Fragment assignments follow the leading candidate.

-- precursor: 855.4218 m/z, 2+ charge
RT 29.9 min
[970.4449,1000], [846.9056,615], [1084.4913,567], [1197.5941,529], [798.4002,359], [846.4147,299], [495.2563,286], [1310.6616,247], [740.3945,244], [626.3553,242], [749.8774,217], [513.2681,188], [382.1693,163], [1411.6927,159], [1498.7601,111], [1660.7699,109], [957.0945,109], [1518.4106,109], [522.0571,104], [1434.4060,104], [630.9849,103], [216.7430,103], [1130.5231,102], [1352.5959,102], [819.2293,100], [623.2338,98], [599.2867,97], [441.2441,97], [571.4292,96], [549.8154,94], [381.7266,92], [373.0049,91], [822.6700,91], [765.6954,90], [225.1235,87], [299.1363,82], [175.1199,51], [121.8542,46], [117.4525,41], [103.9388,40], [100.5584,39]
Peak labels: 175.1199 = y_1, 299.1363 = b_3, 382.1693 = b_4-H2O, 495.2563 = b_5-H2O, 513.2681 = b_5, 599.2867 = y_11++, 626.3553 = b_6, 740.3945 = b_7, 749.8774 = y_14++, 798.4002 = y_15++, 846.4147 = prec-H2O++, 846.9056 = prec-NH3++, 970.4449 = y_9, 1084.4913 = y_10, 1197.5941 = y_11, 1310.6616 = y_12, 1411.6927 = y_13, 1498.7601 = y_14
ID: NPSTILNPGHC[Carbamidomethyl]GSLSR
Confidence: 0.99
Modifications: carbamidomethylation on C11; Molecular formula: C70H116N24O24S; Matched intensity: 73%; Measured neutral mass: 1708.829 Da; Stretches of unproven order: P8-S15

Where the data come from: Sample details: run type: standard. The method of fragmentation was HCD. These are synthetic peptides, not a digest.